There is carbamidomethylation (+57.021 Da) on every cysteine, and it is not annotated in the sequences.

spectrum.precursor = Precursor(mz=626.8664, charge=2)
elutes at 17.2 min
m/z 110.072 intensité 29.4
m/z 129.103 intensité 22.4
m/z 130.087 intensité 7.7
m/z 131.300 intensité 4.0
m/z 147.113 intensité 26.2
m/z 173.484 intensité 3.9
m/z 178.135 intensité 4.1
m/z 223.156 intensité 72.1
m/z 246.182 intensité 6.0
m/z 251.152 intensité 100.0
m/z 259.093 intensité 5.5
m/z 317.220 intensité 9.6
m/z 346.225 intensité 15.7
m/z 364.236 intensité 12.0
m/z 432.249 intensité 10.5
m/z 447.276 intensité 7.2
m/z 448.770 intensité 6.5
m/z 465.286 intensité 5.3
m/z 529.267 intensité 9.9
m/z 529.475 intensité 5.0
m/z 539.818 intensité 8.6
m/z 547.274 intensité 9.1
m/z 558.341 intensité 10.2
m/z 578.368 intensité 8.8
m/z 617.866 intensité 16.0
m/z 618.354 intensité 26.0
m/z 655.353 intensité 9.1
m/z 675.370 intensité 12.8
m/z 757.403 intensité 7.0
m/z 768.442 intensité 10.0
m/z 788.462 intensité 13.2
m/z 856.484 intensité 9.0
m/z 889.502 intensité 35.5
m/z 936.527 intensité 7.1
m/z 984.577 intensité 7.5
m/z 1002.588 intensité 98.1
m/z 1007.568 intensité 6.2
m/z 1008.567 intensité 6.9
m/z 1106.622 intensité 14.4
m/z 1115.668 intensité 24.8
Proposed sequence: HLLTLKDDAVK
Match confidence: very high, 99%
PTMs: none
Elemental formula: C56H97N15O17
Error: -0.4 ppm
Backbone bonds with an ion: 10 of 10
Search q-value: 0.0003
Measured neutral mass: 1251.718 Da
Explained peaks: 110.072: H immonium, 129.103: y1-H2O, 130.087: y1-NH3, 147.113: y1, 223.156: a2, 246.182: y2, 251.152: b2, 317.220: y3, 346.225: b3-H2O, 364.236: b3, 432.249: y4, 447.276: b4-H2O, 465.286: b4, 529.267: y5-H2O, 547.274: y5, 558.341: y10++, 578.368: b5, 617.866: precursor-H2O++, 618.354: precursor-NH3++, 675.370: y6, 788.462: y7, 889.502: y8, 936.527: b8, 984.577: y9-H2O, 1002.588: y9, 1007.568: b9, 1008.567: b9 isotope, 1106.622: b10, 1115.668: y10

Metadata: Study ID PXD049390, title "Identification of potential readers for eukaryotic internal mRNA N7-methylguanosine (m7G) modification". Sample origin: Homo sapiens. Sample conditions: strain: HepG2; material: cell lysate; extract: biotinylated RNA probe streptavidin pull-down; fraction: gel band 04. The proteins were cleaved with trypsin. The measurements were made on Orbitrap Fusion Lumos.